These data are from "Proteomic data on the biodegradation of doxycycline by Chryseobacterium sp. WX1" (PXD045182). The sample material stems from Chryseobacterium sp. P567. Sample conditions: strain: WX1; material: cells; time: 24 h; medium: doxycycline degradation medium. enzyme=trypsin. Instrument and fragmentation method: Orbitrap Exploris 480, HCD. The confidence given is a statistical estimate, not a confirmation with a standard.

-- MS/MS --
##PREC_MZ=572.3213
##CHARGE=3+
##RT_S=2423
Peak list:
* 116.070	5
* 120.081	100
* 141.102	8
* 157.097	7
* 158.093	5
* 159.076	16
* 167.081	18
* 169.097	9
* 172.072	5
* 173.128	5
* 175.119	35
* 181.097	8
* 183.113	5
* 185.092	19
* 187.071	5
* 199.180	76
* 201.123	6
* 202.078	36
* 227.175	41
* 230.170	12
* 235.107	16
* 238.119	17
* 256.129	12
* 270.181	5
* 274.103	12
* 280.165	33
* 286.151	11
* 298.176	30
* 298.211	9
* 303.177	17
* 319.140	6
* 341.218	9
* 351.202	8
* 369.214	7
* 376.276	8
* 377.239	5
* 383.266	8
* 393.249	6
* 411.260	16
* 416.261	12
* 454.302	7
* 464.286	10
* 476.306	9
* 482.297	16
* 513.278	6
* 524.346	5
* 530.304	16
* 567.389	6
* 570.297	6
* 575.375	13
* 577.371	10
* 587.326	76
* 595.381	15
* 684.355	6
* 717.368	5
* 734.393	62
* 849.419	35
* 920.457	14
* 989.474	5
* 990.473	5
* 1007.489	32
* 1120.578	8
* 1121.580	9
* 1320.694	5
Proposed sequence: LIAPSLLSADFGNLQR - confident, 99%
Monoisotopic mass: 1713.9414 Da
Precursor error: +0.4 ppm
Bond coverage: 14 of 15
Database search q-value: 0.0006
Order taken from the database: none
Fragment annotation: 120.08: imm F, 141.10: AP-CO internal, 157.10: PS-CO internal, 158.09: y(1)-NH3, 159.08: SA internal, 167.08: PS-H2O internal, 169.10: AP internal, 172.07: GN internal, 173.13: SL-CO internal, 175.12: y(1), 183.11: SL-H2O internal, 185.09: PS internal, 187.07: AD internal, 199.18: a(2), 201.12: SL internal, 227.18: b(2), 238.12: APS-H2O internal, 256.13: APS internal, 274.10: SAD internal, 280.17: PSL-H2O internal, 286.15: y(2)-NH3, 298.18: PSL internal, 298.21: b(3), 303.18: y(2), 319.14: FGN internal, 369.21: IAPS internal, 411.26: PSLL internal, 416.26: y(3), 454.30: a(5), 464.29: b(5)-H2O, 482.30: b(5), 513.28: y(4)-NH3, 530.30: y(4), 567.39: a(6), 570.30: y(5)-NH3, 577.37: b(6)-H2O, 587.33: y(5), 595.38: b(6), 717.37: y(6)-NH3, 734.39: y(6), 849.42: y(7), 920.46: y(8), 989.47: y(9)-H2O, 990.47: y(9)-H2O M+1, 1007.49: y(9), 1120.58: y(10), 1121.58: y(10) M+1, 1320.69: y(12)